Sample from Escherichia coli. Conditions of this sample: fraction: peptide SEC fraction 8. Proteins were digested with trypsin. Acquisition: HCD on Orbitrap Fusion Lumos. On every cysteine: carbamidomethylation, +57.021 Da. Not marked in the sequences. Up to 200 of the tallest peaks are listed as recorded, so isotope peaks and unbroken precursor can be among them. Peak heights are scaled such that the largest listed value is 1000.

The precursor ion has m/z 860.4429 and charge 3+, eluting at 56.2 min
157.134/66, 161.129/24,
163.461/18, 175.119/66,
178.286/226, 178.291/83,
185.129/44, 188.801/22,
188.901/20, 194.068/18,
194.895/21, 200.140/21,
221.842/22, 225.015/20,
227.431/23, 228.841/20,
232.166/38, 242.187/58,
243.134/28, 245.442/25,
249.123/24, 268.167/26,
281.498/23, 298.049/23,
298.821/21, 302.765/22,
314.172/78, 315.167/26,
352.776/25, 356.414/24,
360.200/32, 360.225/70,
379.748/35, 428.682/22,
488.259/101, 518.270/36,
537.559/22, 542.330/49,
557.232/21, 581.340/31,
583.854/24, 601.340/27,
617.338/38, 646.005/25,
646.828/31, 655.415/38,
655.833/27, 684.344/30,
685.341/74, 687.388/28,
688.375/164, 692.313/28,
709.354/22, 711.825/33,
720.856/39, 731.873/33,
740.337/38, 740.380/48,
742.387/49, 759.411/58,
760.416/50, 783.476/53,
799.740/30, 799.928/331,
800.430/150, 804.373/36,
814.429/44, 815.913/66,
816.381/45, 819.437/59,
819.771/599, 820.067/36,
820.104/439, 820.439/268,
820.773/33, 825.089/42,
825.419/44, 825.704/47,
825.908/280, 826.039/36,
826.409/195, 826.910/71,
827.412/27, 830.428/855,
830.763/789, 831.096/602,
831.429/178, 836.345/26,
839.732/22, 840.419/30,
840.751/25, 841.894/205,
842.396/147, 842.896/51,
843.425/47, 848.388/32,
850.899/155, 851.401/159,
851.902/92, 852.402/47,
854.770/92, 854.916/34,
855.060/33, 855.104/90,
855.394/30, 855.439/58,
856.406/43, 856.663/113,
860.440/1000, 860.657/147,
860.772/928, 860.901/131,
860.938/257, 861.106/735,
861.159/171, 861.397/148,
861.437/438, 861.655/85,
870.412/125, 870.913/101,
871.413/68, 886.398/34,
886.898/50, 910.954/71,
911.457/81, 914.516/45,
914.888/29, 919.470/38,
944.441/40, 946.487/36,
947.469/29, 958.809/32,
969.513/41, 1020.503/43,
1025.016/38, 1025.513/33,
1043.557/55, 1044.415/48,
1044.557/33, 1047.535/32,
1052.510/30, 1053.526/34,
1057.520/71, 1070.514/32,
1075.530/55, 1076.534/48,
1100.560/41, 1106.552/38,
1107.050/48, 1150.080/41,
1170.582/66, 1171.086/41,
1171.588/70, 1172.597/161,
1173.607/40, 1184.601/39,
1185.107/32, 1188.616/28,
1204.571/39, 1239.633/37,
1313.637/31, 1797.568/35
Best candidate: VNTIEERPGGAANVAMN(-nh3)IASLGANAR
Probability: 30%
Other contenders: VNTIEERPGGAAN(-nh3)VAMNIASLGANAR 5%
The peaks do not settle the modification site.
Measured neutral mass: 2578.307 Da
Peaks accounted for, taking the likeliest candidate:
* 175.119 = y1
* 360.200 = y3
* 488.259 = y5
* 601.340 = y6
* 688.375 = y7
* 759.411 = y8
* 969.513 = y10
* 1100.560 = y11
* 1171.588 = y12
* 827.412 = y25³⁺
* 315.167 = b3
* 1053.526 = b10
* 740.380 = b15²⁺
* 910.954 = b18²⁺
* 742.387 = y8-NH3
* 684.344 = y14-NH3²⁺
* 518.270 = b10-H2O²⁺
* 1106.552 = b11-H2O
* 731.873 = b15-NH3²⁺
* 854.770 = p-NH3³⁺
* 860.440 = p³⁺
* 760.416 = y8 isotope
* 855.104 = p-NH3³⁺ isotope
* 855.439 = p-NH3³⁺ 2nd isotope
* 860.772 = p³⁺ isotope
* 861.106 = p³⁺ 2nd isotope
* 861.437 = p³⁺ 3rd isotope
* 911.457 = b18²⁺ isotope